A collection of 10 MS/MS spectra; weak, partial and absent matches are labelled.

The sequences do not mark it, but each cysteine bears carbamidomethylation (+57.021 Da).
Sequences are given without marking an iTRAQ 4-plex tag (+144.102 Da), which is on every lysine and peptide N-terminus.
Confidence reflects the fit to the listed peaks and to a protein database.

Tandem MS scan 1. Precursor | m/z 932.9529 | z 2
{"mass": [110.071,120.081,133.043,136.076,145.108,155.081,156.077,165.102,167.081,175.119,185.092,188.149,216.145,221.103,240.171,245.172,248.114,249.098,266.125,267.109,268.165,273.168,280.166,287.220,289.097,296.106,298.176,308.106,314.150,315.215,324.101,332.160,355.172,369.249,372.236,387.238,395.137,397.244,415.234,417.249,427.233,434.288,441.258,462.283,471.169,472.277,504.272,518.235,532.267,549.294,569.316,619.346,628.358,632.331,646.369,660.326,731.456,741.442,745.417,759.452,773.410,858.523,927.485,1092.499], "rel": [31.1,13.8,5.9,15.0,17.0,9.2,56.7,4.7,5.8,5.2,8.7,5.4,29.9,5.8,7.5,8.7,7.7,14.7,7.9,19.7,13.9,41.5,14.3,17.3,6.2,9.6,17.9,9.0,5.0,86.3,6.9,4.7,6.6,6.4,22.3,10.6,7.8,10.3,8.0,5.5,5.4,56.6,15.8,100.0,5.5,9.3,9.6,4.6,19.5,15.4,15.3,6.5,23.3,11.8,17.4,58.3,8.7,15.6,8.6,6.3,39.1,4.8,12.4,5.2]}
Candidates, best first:
#1 QVCQLPGLFCYAQH (confidence 0.99)
Calculated mass: 1863.8882 Da | Backbone bonds with an ion: 9 of 13 | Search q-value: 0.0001
Ion assignments: 110.071 (Imm-H), 120.081 (Imm-F), 133.043 (Imm-C(cam)), 136.076 (Imm-Y), 145.108 (cleaved tag), 156.077 (y1+), 245.172 (a1+), 266.125 (y2-H2O+), 267.109 (y2-NH3+), 268.165 (int(LPG)), 273.168 (b1+), 355.172 (y3+), 372.236 (b2+), 395.137 (int(CYA)), 415.234 (int(PGLF)), 471.169 (int(FCY)), 504.272 (a3+), 518.235 (y4+), 532.267 (b3+), 632.331 (a4+), 660.326 (b4+), 745.417 (a5+), 773.410 (b5+), 927.485 (b7+), 1092.499 (y9+)

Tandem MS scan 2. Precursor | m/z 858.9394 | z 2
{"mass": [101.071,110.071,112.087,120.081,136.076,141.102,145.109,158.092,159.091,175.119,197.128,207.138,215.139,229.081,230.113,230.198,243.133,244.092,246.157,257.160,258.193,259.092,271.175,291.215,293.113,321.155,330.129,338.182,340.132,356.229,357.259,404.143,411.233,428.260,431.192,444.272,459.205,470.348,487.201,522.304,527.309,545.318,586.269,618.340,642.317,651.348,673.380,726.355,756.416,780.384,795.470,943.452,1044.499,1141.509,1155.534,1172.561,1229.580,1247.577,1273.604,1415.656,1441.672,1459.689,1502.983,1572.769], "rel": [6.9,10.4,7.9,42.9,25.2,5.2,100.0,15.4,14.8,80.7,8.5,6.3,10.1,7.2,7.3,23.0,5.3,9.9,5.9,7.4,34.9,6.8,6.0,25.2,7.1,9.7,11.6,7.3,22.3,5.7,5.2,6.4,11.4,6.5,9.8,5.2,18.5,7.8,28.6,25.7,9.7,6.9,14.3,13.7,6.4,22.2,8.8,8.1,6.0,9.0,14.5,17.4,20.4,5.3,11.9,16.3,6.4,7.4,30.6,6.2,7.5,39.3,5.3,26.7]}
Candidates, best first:
#1 IWTQTYEEALYR (confidence 0.99)
Calculated mass: 1715.8641 Da | Backbone bonds with an ion: 10 of 11 | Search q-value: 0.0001
Ion assignments: 101.071 (Imm-Q), 112.087 (Imm-R-NH3), 136.076 (Imm-Y), 145.109 (cleaved tag), 158.092 (y1-NH3+), 159.091 (Imm-W), 175.119 (y1+), 230.113 (int(TQ)), 230.198 (a1+), 258.193 (b1+), 259.092 (int(EE)), 293.113 (int(YE)), 321.155 (y2-NH3+), 330.129 (int(EEA)), 338.182 (y2+), 444.272 (b2+), 522.304 (y4+), 527.309 (b3-H2O+), 545.318 (b3+), 651.348 (y5+), 673.380 (b4+), 756.416 (b5-H2O+), 780.384 (y6+), 943.452 (y7+), 1044.499 (y8+), 1155.534 (y9-NH3+), 1172.561 (y9+), 1273.604 (y10+), 1441.672 (y11-H2O+), 1459.689 (y11+)

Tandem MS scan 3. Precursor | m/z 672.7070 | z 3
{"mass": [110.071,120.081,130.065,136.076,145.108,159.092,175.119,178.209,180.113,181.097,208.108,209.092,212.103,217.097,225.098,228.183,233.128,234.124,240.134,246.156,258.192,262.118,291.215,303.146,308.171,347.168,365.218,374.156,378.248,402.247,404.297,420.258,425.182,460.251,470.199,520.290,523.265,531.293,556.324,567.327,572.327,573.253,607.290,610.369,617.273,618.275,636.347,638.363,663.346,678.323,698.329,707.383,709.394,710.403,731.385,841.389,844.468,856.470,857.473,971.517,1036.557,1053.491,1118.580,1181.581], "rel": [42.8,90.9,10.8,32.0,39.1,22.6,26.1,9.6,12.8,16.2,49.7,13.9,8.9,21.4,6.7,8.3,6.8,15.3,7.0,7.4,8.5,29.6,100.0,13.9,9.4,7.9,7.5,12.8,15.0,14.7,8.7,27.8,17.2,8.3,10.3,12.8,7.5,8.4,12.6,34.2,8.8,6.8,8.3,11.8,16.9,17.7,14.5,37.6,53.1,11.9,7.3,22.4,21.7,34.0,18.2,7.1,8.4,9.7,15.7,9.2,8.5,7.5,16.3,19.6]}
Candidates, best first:
#1 YSQLAILDAGFNSISK via the M+1 peak (confidence 0.65)
#2 LSPSPKPPSGRSSGFAR (confidence 0.05)
Different peptides fit this precursor.
Ion assignments for the leading candidate: 120.081 (Imm-F), 136.076 (Imm-Y), 145.108 (cleaved tag), 291.215 (y1+), 308.171 (b1+), 378.248 (y2+), 523.265 (b3+), 636.347 (b4+), 707.383 (b5+)

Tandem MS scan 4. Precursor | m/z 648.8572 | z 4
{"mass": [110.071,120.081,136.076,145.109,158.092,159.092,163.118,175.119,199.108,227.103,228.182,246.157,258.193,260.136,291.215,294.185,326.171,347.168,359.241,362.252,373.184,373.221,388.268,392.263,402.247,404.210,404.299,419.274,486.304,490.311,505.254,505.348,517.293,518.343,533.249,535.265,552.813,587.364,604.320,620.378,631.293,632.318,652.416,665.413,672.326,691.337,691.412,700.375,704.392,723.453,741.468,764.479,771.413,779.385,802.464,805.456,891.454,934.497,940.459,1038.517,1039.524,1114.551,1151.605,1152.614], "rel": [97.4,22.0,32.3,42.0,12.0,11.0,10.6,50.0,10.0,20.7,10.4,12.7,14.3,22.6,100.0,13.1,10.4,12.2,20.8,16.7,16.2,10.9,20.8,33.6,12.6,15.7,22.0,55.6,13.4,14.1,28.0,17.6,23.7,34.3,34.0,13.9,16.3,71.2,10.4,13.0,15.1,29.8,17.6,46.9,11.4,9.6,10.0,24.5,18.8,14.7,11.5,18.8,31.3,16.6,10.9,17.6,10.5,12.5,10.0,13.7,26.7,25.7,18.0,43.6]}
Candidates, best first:
#1 TLPITAHPEVFGLHENADITK via the M+1 peak (confidence 0.99)
Calculated mass: 2590.3999 Da | Backbone bonds with an ion: 12 of 20 | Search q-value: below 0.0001
Ion assignments: 110.071 (Imm-H), 120.081 (Imm-F), 145.109 (cleaved tag), 246.157 (b1+), 291.215 (y1+), 326.171 (int(PEV)), 359.241 (b2+), 392.263 (y2+), 505.348 (y3+), 552.813 (b9++), 620.378 (y4+), 652.416 (b5-H2O+), 691.412 (y5+), 704.392 (b12++), 723.453 (b6-H2O+), 741.468 (b6+), 805.456 (y6+), 934.497 (y7+)

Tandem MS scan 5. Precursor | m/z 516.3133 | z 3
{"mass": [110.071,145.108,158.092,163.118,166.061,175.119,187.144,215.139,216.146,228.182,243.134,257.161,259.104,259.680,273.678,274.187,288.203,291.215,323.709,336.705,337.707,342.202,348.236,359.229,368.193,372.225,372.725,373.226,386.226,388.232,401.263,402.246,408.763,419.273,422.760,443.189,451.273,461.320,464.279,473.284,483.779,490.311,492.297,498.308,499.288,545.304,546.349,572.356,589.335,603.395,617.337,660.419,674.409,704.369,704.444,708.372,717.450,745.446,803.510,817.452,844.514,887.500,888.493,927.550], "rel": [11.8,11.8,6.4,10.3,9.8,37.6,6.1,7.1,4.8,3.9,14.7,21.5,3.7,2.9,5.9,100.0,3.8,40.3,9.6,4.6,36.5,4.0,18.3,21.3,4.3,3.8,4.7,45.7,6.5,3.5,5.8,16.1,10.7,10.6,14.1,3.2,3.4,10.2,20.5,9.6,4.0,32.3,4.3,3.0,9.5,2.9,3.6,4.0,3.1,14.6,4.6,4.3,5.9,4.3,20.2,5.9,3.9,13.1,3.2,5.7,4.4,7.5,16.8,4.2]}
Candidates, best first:
#1 AEKQVTLALQ(deam)R via the M+1 peak (confidence 0.80)
Ion assignments: 145.108 (cleaved tag), 158.092 (y1-NH3+), 175.119 (y1+), 216.146 (b1+), 373.226 (b4++), 422.760 (b5++), 464.279 (b6-H2O++), 473.284 (b6++), 717.450 (a4+), 745.446 (b4+), 844.514 (b5+), 927.550 (b6-H2O+)

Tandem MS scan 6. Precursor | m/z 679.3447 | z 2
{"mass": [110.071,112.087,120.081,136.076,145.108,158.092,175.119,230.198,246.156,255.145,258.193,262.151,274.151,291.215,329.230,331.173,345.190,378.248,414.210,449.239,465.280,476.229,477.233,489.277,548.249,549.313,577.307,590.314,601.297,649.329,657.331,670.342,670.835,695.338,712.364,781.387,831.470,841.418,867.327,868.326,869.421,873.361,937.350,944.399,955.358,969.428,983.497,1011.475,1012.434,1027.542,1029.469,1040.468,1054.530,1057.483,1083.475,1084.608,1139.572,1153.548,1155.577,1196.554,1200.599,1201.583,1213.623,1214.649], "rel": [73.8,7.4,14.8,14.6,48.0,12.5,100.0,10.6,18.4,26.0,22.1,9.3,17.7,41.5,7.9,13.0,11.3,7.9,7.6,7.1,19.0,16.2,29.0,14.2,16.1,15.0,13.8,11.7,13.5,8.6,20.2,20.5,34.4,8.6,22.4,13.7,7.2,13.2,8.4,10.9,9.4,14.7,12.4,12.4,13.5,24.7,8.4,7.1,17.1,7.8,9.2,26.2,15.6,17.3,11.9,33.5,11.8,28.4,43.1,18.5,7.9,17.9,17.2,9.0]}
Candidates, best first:
#1 LAPEYEAAATR and a sodium ion in place of a proton (+21.982 Da), position not fixed by the fragments (confidence 0.90)
Ion assignments: 112.087 (Imm-R-NH3), 136.076 (Imm-Y), 145.108 (cleaved tag), 158.092 (y1-NH3+), 175.119 (y1+), 230.198 (a1+), 258.193 (b1+), 329.230 (b2+), 489.277 (y5+), 549.313 (a4+), 577.307 (b4+), 601.297 (y6-NH3+), 670.342 (prec-H2O++), 670.835 (prec-NH3++), 781.387 (y7+), 841.418 (a6+), 869.421 (b6+), 983.497 (a8+), 1011.475 (b8+), 1012.434 (y9-NH3+), 1029.469 (y9+), 1083.475 (y10-NH3+)

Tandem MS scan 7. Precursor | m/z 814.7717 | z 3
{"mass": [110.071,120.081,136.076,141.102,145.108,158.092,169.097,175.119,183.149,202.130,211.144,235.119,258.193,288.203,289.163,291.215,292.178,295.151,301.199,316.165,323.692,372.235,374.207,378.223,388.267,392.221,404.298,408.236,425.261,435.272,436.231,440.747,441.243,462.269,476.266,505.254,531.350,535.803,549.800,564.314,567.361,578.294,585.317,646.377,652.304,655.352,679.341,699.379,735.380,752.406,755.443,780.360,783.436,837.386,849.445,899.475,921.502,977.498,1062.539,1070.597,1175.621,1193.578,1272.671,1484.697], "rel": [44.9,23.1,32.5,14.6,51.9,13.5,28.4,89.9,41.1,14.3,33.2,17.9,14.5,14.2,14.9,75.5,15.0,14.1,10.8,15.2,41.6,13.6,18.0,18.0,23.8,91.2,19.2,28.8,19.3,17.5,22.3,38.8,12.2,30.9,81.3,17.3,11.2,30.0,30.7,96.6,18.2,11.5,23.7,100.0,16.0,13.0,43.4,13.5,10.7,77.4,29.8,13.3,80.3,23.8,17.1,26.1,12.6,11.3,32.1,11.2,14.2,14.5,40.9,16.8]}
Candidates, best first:
#1 NKDHPAFAPLYFPTELHR via the M+1 peak (confidence 0.99)
Calculated mass: 2440.2895 Da | Backbone bonds with an ion: 14 of 17 | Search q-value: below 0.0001
Ion assignments: 110.071 (Imm-H), 120.081 (Imm-F), 136.076 (Imm-Y), 141.102 (int(PA-CO)), 145.108 (cleaved tag), 158.092 (y1-NH3+), 169.097 (int(PA)), 175.119 (y1+), 183.149 (int(PL-CO)), 211.144 (int(PL)), 235.119 (int(HP)), 295.151 (y2-NH3+), 316.165 (int(PAF)), 323.692 (b3++), 374.207 (int(PLY)), 392.221 (b4++), 408.236 (y3-NH3+), 425.261 (y3+), 440.747 (b5++), 476.266 (b6++), 531.350 (b2+), 549.800 (b7++), 578.294 (int(PTELH)), 585.317 (b8++), 646.377 (b3+), 655.352 (y5+), 735.380 (y6-NH3+), 752.406 (y6+), 755.443 (a4+), 783.436 (b4+), 899.475 (y7+), 1062.539 (y8+), 1175.621 (y9+), 1272.671 (y10+)

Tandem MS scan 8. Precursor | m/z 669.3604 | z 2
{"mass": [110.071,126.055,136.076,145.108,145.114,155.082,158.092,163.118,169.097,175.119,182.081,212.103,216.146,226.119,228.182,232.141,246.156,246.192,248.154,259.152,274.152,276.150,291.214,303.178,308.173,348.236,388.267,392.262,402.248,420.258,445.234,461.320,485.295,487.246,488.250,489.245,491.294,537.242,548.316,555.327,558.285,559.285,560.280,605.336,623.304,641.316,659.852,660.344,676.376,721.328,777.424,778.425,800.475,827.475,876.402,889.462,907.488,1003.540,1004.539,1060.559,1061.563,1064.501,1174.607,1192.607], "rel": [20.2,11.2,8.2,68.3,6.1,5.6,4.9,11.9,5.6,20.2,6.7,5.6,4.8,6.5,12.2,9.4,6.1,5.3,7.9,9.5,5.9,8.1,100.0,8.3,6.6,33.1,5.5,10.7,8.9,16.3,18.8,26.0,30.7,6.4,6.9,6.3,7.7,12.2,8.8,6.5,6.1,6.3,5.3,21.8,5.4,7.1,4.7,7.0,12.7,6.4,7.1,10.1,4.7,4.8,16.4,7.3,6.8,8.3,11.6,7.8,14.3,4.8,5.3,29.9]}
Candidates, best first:
#1 NYDTTIHGK via the M+1 peak (confidence 0.98)
Calculated mass: 1335.7026 Da | Backbone bonds with an ion: 5 of 8 | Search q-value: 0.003
Ion assignments: 110.071 (Imm-H), 136.076 (Imm-Y), 145.108 (cleaved tag), 259.152 (b1+), 291.214 (y1+), 308.173 (int(IHG)), 348.236 (y2+), 485.295 (y3+), 537.242 (b3+), 659.852 (prec-H2O++), 660.344 (prec-NH3++), 721.328 (b5-H2O+), 800.475 (y6+), 1060.559 (y8-H2O+), 1061.563 (y8-H2O+ isotope)

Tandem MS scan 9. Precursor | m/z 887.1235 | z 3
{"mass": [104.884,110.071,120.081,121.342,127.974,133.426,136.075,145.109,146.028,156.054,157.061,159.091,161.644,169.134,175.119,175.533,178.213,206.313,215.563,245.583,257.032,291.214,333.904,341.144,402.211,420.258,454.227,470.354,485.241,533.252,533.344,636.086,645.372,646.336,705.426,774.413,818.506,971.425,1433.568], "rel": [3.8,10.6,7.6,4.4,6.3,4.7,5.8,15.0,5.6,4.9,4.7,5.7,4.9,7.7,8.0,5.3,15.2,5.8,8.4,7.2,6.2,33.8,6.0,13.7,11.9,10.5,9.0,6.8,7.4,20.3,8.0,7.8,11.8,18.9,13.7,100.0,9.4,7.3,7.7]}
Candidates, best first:
#1 EQMIQGQDSPEPDQLLATLEK via the M+1 peak (confidence 0.90)
Calculated mass: 2657.3462 Da | Backbone bonds with an ion: 8 of 20 | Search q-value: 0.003
Ion assignments: 145.109 (cleaved tag), 291.214 (y1+), 341.144 (int(PDQ)), 402.211 (b2+), 420.258 (y2+), 454.227 (int(PDQL)), 533.252 (b3+), 533.344 (y3+), 646.336 (b4+), 705.426 (y5+), 818.506 (y6+)

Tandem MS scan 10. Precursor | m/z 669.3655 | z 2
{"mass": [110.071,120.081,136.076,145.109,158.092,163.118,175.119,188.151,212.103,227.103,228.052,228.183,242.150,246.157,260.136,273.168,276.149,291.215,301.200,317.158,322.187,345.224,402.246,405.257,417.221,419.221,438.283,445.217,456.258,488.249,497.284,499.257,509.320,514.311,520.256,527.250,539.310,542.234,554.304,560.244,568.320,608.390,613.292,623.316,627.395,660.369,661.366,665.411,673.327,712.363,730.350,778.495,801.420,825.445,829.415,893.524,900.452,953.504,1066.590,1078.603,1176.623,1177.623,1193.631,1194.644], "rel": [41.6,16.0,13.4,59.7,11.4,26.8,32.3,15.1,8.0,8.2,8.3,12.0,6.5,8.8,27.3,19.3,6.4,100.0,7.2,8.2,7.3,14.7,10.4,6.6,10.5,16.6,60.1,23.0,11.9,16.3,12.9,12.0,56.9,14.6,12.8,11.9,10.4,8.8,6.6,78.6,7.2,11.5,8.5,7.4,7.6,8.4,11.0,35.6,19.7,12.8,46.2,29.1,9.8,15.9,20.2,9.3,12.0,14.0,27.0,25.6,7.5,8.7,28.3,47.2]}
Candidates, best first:
#1 N(deam)GQDLGVAFK (confidence 0.99)
Calculated mass: 1336.7231 Da | Backbone bonds with an ion: 9 of 9 | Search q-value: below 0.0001
Ion assignments: 120.081 (Imm-F), 145.109 (cleaved tag), 260.136 (b1+), 291.215 (y1+), 317.158 (b2+), 417.221 (a3+), 438.283 (y2+), 445.217 (b3+), 509.320 (y3+), 542.234 (b4-H2O+), 560.244 (b4+), 608.390 (y4+), 660.369 (prec-H2O++), 665.411 (y5+), 673.327 (b5+), 730.350 (b6+), 778.495 (y6+), 801.420 (a7+), 829.415 (b7+), 893.524 (y7+), 900.452 (b8+), 1078.603 (y9+)

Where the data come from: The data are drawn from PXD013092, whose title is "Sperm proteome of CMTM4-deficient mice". Sample from Mus musculus. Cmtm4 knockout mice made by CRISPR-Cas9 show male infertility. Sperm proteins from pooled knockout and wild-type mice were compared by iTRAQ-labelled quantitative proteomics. Enzyme: trypsin. Measurements were performed with Q Exactive as the instrument.